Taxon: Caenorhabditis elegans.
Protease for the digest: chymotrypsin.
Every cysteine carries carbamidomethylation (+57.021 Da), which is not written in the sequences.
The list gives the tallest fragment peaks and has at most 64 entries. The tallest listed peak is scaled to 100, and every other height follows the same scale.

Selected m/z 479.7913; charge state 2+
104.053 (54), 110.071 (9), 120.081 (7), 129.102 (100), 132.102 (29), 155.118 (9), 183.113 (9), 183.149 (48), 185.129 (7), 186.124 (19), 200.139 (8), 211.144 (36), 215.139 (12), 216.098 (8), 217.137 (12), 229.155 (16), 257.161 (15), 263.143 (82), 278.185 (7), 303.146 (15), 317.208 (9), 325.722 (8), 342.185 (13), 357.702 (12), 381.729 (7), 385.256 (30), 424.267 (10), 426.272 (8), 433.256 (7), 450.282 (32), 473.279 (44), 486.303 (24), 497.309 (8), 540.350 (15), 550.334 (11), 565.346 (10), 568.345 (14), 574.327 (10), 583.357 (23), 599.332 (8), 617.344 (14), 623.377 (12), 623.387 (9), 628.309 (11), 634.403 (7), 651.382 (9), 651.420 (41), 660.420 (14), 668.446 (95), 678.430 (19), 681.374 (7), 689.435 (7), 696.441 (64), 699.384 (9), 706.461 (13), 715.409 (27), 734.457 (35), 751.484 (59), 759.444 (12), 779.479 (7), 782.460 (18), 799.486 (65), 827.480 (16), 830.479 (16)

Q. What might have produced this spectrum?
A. KAGKTPIML
Confidence in the match: firm, 99%
Close rivals: none in contention

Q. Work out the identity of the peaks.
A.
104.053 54 immonium M
110.071 9 none
120.081 7 none
129.102 100 none
132.102 29 y1
155.118 9 none
183.113 9 b2-17
183.149 48 none
185.129 7 none
186.124 19 none
200.139 8 b2
211.144 36 none
215.139 12 none
216.098 8 none
217.137 12 none
229.155 16 none
257.161 15 b3
263.143 82 y2
278.185 7 none
303.146 15 none
317.208 9 none
325.722 8 none
342.185 13 PIM internal
357.702 12 none
381.729 7 none
385.256 30 b4
424.267 10 none
426.272 8 none
433.256 7 none
450.282 32 none
473.279 44 y4
486.303 24 b5
497.309 8 none
540.350 15 none
550.334 11 none
565.346 10 b6-18
568.345 14 none
574.327 10 y5
583.357 23 b6
599.332 8 none
617.344 14 none
623.377 12 none
623.387 9 none
628.309 11 none
634.403 7 none
651.382 9 none
651.420 41 none
660.420 14 none
668.446 95 a7
678.430 19 b7-18
681.374 7 none
689.435 7 none
696.441 64 b7
699.384 9 none
706.461 13 none
715.409 27 none
734.457 35 none
751.484 59 none
759.444 12 y7
779.479 7 none
782.460 18 none
799.486 65 a8
827.480 16 b8
830.479 16 y8